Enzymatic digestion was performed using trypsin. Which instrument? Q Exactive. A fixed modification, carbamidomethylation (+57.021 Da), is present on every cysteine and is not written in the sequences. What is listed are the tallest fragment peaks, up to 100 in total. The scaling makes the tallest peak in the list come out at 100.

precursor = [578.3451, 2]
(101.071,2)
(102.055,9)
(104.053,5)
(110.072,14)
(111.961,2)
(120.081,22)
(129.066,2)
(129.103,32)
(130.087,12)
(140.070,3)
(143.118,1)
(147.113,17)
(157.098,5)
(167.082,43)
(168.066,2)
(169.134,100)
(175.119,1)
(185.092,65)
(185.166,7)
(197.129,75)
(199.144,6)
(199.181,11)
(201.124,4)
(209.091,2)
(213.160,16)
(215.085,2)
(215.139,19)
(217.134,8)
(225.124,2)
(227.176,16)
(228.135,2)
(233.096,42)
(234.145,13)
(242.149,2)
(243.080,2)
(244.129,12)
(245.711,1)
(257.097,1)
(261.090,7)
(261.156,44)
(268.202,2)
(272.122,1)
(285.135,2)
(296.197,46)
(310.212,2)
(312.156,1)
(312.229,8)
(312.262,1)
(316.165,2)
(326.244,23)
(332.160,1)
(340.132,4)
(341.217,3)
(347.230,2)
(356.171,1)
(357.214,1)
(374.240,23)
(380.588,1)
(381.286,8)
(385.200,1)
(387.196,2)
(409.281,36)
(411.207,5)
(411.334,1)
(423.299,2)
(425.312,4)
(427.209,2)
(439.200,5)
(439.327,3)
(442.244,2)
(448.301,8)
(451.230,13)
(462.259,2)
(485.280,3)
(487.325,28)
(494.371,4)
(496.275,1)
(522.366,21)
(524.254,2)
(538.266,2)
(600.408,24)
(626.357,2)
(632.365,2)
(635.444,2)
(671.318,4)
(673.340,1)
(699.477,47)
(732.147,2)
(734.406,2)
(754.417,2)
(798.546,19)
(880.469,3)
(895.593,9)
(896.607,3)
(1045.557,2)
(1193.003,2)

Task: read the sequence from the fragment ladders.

The 2+ precursor ion, m/z 578.3451, has neutral mass 1154.676 Da.

Stepping through the y ions from the C-terminus, beginning from water plus a proton (19.018):
y1 147.113: +128.095 = K
y2 261.156: +114.043 = N
y3 374.240: +113.084 = L/I
y4 487.325: +113.085 = L/I
y5 600.408: +113.083 = L/I
y6 699.477: +99.069 = V
y7 798.546: +99.069 = V
y8 895.593: +97.047 = P
Subtracting the last y ion from MH+: 260.09 = a gap, perhaps E + M

So far the sequence reads [260.09]PVVLLLNK, with masses in place of the unread parts. I and L are not distinguished.

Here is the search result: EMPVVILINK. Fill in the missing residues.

EM weighs 260.083, for the gap of 260.09.
Whole peptide: calculated 1154.673 Da, measured 1154.676.

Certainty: high
Assigned peaks: 102.055 (a1), 104.053 (imm. M), 129.103 (y1-H2O), 130.087 (y1-NH3), 147.113 (y1), 233.096 (a2), 243.080 (b2-H2O), 244.129 (y2-NH3), 261.090 (b2), 261.156 (y2), 296.197 (PVV internal), 312.229 (VVI internal), 326.244 (VIL internal), 340.132 (b3-H2O), 341.217 (LIN internal), 357.214 (y3-NH3), 374.240 (y3), 409.281 (PVVI internal), 425.312 (VVIL internal), 439.200 (b4-H2O), 439.327 (VILI internal), 448.301 (y8^2), 487.325 (y4), 522.366 (PVVIL internal), 538.266 (b5-H2O), 600.408 (y5), 635.444 (PVVILI internal), 699.477 (y6), 798.546 (y7), 895.593 (y8)